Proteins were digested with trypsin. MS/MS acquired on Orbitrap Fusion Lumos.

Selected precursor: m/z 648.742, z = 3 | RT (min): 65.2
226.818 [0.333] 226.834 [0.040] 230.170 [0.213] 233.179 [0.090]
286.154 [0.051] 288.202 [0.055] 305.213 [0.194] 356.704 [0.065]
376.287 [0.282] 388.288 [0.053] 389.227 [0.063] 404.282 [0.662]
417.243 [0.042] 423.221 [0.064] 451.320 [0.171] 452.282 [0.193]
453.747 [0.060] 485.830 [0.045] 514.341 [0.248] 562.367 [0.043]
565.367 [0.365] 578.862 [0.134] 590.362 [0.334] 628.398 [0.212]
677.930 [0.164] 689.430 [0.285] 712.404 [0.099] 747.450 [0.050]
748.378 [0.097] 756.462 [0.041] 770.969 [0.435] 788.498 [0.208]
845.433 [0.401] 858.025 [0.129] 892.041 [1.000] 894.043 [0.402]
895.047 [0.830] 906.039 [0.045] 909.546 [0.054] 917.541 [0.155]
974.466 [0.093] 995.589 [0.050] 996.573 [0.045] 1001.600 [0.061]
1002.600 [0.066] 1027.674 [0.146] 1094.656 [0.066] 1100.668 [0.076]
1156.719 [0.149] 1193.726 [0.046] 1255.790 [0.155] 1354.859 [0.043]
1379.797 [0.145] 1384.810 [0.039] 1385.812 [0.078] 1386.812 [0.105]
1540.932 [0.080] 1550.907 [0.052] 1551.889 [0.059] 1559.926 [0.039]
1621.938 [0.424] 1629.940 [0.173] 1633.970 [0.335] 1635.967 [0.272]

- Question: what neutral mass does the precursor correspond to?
  Mass (neutral) 1943.204 Da, computed as (m/z − 1.00728) × 3.

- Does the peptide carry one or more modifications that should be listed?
  Yes. Modification entry: a TMTpro tag on the N-terminus, a TMTpro tag on K8 and a TMTpro tag on K9.

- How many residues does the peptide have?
  Number of residues: 9.

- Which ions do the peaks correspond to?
  y1+ (451.320), y3++ (485.830), y4+ (1027.674), y4++ (514.341), y5+ (1156.719), y5++ (578.862), y6+ (1255.790), y6++ (628.398), y7+ (1354.859), y7++ (677.930), y8+ (1540.932), y8++ (770.969), b1+ (404.282), b2+ (590.362), b3+ (689.430), b4+ (788.498), b5+ (917.541), b8++ (747.450), a1+ (376.287), a2+ (562.367), intact tag (305.213)

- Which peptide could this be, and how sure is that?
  {"[TMTpro]-VWVVEGSK[TMTpro]K[TMTpro]": "99%"}
Probable second peptide in the scan: [TMTpro]-FLM[Oxidation]EEEPTTEEIR, charge 3, m/z 648.66; its peaks: y2+ (288.202), y3+ (417.243), b2+ (565.367), b3+ (712.404), y6+ (748.378), y7+ (845.433)